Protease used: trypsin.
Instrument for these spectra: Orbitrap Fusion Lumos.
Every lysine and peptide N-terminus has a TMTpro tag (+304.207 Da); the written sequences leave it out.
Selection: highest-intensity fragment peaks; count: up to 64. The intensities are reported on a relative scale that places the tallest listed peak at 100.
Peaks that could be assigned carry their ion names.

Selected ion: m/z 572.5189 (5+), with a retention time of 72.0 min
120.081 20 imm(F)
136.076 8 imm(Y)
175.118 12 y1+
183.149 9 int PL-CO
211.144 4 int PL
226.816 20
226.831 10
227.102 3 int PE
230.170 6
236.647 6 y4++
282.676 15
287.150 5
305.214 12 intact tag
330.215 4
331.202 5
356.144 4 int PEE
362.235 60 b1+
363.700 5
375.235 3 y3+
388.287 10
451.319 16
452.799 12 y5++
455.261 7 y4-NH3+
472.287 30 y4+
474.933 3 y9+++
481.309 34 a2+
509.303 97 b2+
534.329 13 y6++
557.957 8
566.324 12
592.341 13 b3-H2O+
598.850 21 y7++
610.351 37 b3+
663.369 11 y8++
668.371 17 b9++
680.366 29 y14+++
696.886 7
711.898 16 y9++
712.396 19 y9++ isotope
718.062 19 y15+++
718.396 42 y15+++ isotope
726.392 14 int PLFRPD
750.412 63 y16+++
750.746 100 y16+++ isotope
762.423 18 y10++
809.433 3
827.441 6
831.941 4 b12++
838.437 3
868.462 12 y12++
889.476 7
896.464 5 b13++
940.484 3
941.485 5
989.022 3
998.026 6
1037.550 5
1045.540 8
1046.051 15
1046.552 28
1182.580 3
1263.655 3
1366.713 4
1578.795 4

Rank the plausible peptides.
GFTPLFRPDTPEEYKPTVR
Reliability: 0.99

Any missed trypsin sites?
There are none.

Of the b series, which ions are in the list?
b1, b2, b3, b9, b12 and b13.